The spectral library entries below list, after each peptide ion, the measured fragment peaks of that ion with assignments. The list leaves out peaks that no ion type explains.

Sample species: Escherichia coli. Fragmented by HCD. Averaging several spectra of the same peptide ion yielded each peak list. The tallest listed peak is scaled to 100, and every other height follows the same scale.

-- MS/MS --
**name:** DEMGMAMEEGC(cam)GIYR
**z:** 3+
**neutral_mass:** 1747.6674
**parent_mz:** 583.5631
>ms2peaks
136.076[73] immonium Y
158.093[20] y1-17
175.119[100] y1
217.081[51] a2
245.077[46] b2
321.156[20] y2-17
338.183[51] y2
508.288[80] y4
668.320[23] y5
854.383[51] y7
983.424[33] y8
How sure: very high

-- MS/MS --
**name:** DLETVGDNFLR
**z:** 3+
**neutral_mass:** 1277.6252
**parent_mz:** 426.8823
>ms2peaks
120.081[83] immonium F
175.119[65] y1
201.124[100] a2
229.118[33] b2
288.203[40] y2
435.272[26] y3
549.315[25] y4
721.364[26] y6
How sure: very high